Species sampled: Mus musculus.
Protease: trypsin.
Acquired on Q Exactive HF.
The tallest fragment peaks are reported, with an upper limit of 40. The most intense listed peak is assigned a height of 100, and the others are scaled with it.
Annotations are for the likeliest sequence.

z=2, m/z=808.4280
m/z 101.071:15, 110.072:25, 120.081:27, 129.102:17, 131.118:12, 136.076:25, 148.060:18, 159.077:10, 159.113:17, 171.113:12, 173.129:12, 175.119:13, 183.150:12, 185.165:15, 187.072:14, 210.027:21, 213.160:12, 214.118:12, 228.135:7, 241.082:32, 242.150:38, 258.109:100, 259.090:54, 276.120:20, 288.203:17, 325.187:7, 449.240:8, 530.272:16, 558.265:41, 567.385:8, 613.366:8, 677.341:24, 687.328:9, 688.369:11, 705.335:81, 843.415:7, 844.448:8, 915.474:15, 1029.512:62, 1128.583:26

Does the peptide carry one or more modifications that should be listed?
No, there is none to report.

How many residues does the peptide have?
14 residues in total.

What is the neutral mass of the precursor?
M = (m/z − 1.00728) × 2 = 1614.841 Da.

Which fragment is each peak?
m/z 148.060: y1 +E
m/z 276.120: y2 +Q
m/z 558.265: b5
m/z 705.335: b6 +F
m/z 915.474: b8 +PI
m/z 1029.512: b9 +N
m/z 1128.583: b10 +V
m/z 258.109: y2-H2O
m/z 259.090: y2-NH3
m/z 687.328: b6-H2O
m/z 449.240: b8-H2O 2+
m/z 159.113: a2
m/z 530.272: a5
m/z 677.341: a6
m/z 185.165: internal-VI-CO
m/z 213.160: internal-VI
m/z 214.118: internal-NV
m/z 228.135: internal-IN
m/z 242.150: internal-IQ
m/z 325.187: internal-PIN
m/z 101.071: immonium Q
m/z 110.072: immonium H
m/z 120.081: immonium F
m/z 136.076: immonium Y

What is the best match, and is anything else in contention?
SVYAHFPINVVIQE - 0.99

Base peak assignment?
Ion: y2-H2O. m/z: 258.109. Corresponds to the last 2 residues (QE), charge 1+ after loss of water.

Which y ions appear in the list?
y1 and y2.

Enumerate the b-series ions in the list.
b5, b6, b8, b9 and b10.

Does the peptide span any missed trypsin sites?
It has none.